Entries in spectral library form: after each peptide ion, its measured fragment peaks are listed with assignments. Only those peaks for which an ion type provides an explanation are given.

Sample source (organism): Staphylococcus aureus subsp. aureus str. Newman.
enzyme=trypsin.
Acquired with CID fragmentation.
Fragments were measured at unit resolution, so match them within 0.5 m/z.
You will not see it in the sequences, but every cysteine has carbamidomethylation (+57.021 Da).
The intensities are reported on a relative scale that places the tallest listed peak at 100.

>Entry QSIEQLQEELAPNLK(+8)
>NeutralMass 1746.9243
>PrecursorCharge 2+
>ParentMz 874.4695
479.31/100 [y4]
550.38/54 [y5]
681.50/14 [b6-H2O]
682.37/26 [b6-NH3]
792.53/22 [y7]
865.53/68 [p-H2O^2]
921.53/31 [y8]
939.54/18 [b8-NH3]
1049.75/51 [y9]
1162.67/33 [y10]
1163.58/15 [y10 13C]
1180.64/26 [b10-H2O]
1181.78/21 [b10-H2O 13C]
1198.59/20 [b10]
1251.64/35 [b11-H2O]
1269.68/51 [b11]
1290.80/20 [y11]
1419.89/19 [y12]
Estimated probability: 99%

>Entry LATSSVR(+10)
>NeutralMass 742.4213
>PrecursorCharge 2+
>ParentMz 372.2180
157.15/4 [a2]
185.08/8 [y1 or b2]
354.20/5 [y3-NH3]
363.19/100 [p-H2O^2]
458.25/3 [y4]
559.33/23 [y5 or b6]
Estimated probability: 98%